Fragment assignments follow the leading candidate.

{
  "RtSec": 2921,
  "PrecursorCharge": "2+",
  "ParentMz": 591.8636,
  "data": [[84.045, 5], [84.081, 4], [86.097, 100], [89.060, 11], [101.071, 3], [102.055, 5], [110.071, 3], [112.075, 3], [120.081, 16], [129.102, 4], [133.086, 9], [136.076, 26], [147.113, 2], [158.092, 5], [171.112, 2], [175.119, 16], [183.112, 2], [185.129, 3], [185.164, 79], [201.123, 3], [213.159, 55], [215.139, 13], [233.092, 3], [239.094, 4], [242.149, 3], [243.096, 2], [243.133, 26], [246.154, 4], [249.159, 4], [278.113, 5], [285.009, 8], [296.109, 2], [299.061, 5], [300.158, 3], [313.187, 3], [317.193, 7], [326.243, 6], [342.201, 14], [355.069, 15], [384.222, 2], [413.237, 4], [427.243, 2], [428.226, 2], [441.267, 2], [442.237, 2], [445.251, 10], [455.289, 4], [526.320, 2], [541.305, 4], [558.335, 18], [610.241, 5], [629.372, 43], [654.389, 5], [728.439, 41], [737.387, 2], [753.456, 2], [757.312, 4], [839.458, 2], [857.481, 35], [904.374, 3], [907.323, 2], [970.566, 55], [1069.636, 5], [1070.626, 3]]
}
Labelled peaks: y1 at 175.119 | y2 at 246.154 | y3 at 317.193 | y4 at 445.251 | y5 at 558.335 | y6 at 629.372 | y7 at 728.439 | y8 at 857.481 | y9 at 970.566 | y10 at 1069.636 | b2 at 213.159 | b3 at 326.243 | b4 at 455.289 | y1-NH3 at 158.092 | y4-H2O at 427.243 | y4-NH3 at 428.226 | y5-NH3 at 541.305 | y10-H2O^2 at 526.320 | a2 at 185.164 | int VA at 171.112 | int AL at 185.129 | int LE-CO at 215.139 | int LQ at 242.149 | int LE at 243.133 | int ALQ at 313.187 | int VLE at 342.201 | int ALQA at 384.222 | int LEVA at 413.237 | int VLEV at 441.267 | imm(E-H2O) at 84.045 | imm(L/I) at 86.097 | imm(Q) at 101.071 | imm(E) at 102.055
Top candidate: IVLEVALQAAR (99%)
Modifications: none; Molecular formula: C53H95N15O15; Calculated mass: 1181.7132 Da; Precursor mass error: -0.5 ppm; Matched intensity: 77%; Bond coverage: 10 of 10; Taxon: Canis lupus; Observed mass: 1181.713 Da; Order taken from the database: none

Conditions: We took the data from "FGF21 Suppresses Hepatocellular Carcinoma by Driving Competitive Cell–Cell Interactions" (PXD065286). Sample source (organism): Canis lupus familiaris. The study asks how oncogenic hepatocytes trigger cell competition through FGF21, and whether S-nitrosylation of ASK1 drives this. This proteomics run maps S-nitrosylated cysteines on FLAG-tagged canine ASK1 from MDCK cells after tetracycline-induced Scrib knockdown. Conditions of this sample: strain: MDCK; material: cells; genotype: FLAG-tagged ASK1 stable expression with tetracycline-inducible Scrib shRNA; extract: biotin switch, anti-FLAG immunoprecipitation of ASK1, trypsin digest. Protein cleavage by trypsin. Instrument | Q Exactive.